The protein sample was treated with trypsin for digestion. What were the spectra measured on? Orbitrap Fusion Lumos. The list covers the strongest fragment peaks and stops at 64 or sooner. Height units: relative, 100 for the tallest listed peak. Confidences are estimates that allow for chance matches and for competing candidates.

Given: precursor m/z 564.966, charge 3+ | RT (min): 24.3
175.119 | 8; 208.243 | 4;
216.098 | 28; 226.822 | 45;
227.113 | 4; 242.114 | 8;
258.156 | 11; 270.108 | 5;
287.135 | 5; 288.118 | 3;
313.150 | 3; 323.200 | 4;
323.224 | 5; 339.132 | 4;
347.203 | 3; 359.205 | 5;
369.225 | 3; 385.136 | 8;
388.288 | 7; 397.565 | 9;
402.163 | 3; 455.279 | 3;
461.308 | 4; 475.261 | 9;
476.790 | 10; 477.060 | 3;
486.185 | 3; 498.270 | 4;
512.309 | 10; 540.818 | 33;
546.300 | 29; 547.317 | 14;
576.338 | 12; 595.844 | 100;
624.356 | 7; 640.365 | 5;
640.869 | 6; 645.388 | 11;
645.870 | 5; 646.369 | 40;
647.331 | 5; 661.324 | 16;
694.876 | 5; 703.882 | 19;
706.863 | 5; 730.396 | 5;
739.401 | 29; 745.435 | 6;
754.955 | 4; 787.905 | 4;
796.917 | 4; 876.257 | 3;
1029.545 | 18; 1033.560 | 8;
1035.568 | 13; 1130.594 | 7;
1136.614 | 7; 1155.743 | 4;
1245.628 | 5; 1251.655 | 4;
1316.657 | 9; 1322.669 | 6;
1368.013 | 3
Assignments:
- 175.119: y(1)+
- 347.203: y(3)+
- 475.261: y(4)+
- 546.300: y(5)+
- 661.324: y(6)+
- 547.317: y(7)++
- 595.844: y(8)++
- 646.369: y(9)++
- 703.882: y(10)++
- 739.401: y(11)++
- 216.098: b(2)+
- 287.135: b(3)+
- 402.163: b(4)+
- 694.876: y(10)-H2O++
- 730.396: y(11)-H2O++
- 787.905: y(12)-NH3++
- 270.108: b(3)-NH3+
- 385.136: b(4)-NH3+
- 486.185: b(5)-NH3+
- 288.118: ADT internal
- 645.388: PK[+304.2071]D internal
Top hit: TNADTPK[+304.2071]DAQTAR (99%)
Modified residues: a TMTpro tag on K7
Formula: C63[13C]7H118N20[15N]2O26
Monoisotopic mass: 1691.8763 Da
Matched intensity: 52%
Observed mass: 1691.876 Da